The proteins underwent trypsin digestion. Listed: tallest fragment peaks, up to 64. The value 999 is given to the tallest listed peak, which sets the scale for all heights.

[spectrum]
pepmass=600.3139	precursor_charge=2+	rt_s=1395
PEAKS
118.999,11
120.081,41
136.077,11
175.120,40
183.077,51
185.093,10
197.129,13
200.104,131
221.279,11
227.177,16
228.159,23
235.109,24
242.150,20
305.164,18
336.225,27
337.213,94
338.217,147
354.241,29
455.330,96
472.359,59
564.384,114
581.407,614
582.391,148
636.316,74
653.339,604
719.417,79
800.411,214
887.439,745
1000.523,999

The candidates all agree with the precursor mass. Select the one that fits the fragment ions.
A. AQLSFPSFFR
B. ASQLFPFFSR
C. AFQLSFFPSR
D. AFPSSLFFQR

The answer is A. Matches among the b and y ions: 6 for A, 3 for B, 2 for C and 1 for D.

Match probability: 99%
Peaks accounted for: 120.081 is immonium F; 175.120 is y1; 183.077 is b2-NH3; 185.093 is internal-PS; 200.104 is b2; 235.109 is internal-SF; 242.150 is internal-QL; 305.164 is y2-NH3; 636.316 is y5-NH3; 653.339 is y5; 800.411 is y6; 887.439 is y7; 1000.523 is y8